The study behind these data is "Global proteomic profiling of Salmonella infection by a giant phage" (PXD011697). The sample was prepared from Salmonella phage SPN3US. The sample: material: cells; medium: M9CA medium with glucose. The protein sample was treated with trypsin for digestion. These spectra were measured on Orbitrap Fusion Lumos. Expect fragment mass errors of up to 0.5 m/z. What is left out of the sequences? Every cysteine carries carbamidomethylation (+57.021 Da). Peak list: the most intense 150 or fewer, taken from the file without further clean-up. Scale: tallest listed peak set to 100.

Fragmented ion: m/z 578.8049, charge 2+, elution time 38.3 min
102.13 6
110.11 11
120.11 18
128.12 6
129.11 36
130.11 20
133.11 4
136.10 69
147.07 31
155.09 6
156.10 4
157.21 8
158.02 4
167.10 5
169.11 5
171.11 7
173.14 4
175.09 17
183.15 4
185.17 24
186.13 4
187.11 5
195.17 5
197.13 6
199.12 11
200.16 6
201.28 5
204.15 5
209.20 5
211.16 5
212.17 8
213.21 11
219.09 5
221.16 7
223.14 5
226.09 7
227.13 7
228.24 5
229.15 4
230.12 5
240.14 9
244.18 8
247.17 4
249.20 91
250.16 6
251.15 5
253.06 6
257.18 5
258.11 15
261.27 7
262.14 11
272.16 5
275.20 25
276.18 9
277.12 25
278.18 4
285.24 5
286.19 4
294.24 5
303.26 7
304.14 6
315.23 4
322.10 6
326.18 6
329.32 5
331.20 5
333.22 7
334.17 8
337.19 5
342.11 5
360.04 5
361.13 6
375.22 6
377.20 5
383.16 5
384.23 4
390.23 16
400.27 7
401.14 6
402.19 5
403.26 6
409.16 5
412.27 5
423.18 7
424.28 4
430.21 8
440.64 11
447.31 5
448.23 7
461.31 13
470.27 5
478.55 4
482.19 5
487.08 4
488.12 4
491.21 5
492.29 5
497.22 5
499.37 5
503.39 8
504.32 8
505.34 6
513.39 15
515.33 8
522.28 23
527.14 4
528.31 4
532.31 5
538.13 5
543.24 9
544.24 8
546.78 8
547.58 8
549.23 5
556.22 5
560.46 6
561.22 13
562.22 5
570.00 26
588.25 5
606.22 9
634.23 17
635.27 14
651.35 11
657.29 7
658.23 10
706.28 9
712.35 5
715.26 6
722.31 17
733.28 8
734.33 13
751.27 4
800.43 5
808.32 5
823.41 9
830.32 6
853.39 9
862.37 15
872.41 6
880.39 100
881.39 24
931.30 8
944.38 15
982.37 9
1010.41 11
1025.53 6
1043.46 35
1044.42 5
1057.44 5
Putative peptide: IYGTAW(kyn)ADKK
Confidence: fairly high
Mods: oxidation to kynurenine on W6
Elemental formula: C53H81N13O16
Monoisotopic mass: 1155.5924 Da
Precursor error: +2.4 ppm
Explained intensity: 43%
Measured neutral mass: 1155.595 Da
Peak identities: y1-H2O = 129.11, imm. Y = 136.10, y1 = 147.07, a2 = 249.20, y2-H2O = 257.18, y2-NH3 = 258.11, y2 = 275.20, b2 = 277.12, b3 = 334.17, y3 = 390.23, y8^2 = 440.64, y4 = 461.31, y9^2 = 522.28, parent-H2O^2 = 570.00, y5-NH3 = 634.23, y5 = 651.35, y6 = 722.31, y7 = 823.41, y8-H2O = 862.37, y8 = 880.39, y8 M+1 = 881.39, b9 = 1010.41, y9 = 1043.46, y9 M+1 = 1044.42